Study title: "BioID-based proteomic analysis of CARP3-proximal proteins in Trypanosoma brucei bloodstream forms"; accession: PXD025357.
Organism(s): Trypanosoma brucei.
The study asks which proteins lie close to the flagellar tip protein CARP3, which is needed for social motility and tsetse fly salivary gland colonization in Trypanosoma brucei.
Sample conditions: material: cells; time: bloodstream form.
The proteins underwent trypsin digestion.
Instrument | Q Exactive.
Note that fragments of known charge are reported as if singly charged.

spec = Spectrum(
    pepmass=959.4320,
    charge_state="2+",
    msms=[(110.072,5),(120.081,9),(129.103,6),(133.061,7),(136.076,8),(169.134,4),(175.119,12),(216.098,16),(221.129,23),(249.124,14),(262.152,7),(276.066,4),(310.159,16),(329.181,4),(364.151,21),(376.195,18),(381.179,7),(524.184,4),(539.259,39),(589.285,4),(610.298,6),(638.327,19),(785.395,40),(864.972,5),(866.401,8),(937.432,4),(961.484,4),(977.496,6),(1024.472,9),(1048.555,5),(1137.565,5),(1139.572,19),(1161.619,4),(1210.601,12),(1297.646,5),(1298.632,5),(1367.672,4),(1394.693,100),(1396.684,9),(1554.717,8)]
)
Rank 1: TFDC(cam)PSAK(bio)FVYNSR
Est. probability: 90%
Modified residues: carbamidomethylation on C4 and biotinylation on K8
Matched intensity: 72%
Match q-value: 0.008
Protein: Uncharacterized protein (Tb09.211.1270, Q38E28)
Residues: 189-202
Species: Trypanosoma brucei
Observed mass: 1916.849 Da
Order taken from the database: T1-F2
Marked peaks: y10 (1394.69); y6 (785.40); y4 (539.26); a2 (221.13); b3 (364.15); y5 (638.33); y7 (1139.57); y3 (376.20); b2 (249.12); y1 (175.12); y8 (1210.60); immonium F (120.08); immonium Y (136.08); y11 (1554.72); y2 (262.15); y9 (1297.65); internal DC(cam) (276.07); b4 (524.18)